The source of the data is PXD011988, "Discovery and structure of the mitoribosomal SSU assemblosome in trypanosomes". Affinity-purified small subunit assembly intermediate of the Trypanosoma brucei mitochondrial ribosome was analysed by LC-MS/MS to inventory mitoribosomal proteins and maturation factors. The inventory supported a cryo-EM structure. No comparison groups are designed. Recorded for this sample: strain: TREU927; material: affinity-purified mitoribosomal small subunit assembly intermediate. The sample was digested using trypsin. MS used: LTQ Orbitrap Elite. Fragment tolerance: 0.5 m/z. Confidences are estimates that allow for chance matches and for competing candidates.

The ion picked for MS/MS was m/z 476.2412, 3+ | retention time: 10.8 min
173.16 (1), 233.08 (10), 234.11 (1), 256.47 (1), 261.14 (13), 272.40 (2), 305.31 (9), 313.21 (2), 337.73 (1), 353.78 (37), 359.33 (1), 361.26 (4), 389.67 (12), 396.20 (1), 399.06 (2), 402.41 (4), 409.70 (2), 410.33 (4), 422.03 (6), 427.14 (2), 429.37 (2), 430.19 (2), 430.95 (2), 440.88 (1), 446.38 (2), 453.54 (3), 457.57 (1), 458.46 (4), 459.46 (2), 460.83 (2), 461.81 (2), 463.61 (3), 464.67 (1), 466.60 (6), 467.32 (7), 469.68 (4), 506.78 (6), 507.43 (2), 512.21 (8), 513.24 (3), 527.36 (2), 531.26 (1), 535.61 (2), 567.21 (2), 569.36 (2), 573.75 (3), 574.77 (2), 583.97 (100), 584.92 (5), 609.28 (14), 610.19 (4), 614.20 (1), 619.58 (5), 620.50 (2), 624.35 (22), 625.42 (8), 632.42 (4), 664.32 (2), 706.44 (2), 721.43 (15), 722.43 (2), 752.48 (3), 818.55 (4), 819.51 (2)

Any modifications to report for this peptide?
No, nothing to report.

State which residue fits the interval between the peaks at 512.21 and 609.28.
The interval measures 97.07 and matches proline (P), residue mass 97.05.

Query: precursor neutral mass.
Taking the proton mass 1.00728 off the m/z and then multiplying by 3 gives 1425.702 Da.

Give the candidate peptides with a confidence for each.
YPPGPPPPPGAHDK (high)

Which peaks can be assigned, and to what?
583.97  y12++
353.78  b7++
624.35  y6
721.43  y7
609.28  b6
261.14  b2
389.67  y12+++
233.08  a2
305.31  b6++
512.21  b5
625.42  y6 13C
506.78  y10++
402.41  b8++
610.19  b6 13C
818.55  y8
361.26  y7++
458.46  y9++
513.24  b5 13C
527.36  y5
722.43  y7 13C
819.51  y8 13C